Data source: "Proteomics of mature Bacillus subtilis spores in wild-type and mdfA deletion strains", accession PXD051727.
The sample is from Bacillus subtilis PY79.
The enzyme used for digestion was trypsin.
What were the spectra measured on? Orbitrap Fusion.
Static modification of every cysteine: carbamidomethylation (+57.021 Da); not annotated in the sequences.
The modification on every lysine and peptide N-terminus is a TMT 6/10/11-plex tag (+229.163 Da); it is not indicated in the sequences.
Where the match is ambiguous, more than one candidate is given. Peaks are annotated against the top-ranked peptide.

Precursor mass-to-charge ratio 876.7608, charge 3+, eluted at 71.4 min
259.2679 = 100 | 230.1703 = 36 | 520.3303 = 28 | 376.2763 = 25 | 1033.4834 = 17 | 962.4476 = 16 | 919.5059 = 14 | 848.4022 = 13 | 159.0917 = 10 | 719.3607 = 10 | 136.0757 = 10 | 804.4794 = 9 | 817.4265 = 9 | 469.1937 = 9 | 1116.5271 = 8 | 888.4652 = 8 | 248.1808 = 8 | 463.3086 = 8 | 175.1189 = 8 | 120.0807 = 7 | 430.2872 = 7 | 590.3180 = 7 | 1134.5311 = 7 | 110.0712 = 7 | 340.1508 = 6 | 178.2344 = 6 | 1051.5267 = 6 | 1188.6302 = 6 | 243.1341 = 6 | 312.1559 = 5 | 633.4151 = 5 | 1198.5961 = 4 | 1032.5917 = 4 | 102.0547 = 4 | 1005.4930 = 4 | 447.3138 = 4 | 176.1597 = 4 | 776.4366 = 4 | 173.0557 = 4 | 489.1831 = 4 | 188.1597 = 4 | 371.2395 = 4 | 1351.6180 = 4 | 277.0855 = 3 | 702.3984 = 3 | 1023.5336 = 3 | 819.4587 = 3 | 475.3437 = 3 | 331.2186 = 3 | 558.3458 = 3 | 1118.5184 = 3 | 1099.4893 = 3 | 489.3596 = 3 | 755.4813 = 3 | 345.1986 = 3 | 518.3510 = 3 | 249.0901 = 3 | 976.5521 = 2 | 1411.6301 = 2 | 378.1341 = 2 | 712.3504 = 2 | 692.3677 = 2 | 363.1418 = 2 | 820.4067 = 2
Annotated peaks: immonium E (102.05); immonium W (159.09); intact tag (230.17); b1 (331.22); y1 (376.28); internal TM(ox)E (378.13); b2 (430.29); y2 (463.31); y3 (520.33); b3 (590.32); y4 (633.42); b4 (719.36); y6 (804.48); a5 (820.41); b5 (848.40); y7 (919.51); b6 (962.45); a7 (1005.49); y8 (1032.59); b7 (1033.48); b8-H2O (1116.53); b8 (1134.53)
Call: TVCEENATM(ox)EWIDGNIGSK
Certainty: 0.98
Other contenders: n/a
Modifications: oxidation on M9
Molecular formula: C105[13C]8H180N26[15N]2O39S2
Precursor mass error: -0.3 ppm
Matched intensity: 46%
Backbone bonds with an ion: 15 of 18
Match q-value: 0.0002
Protein: Iron-sulfur cluster assembly protein SufB (sufB, O32162)
Species: Bacillus subtilis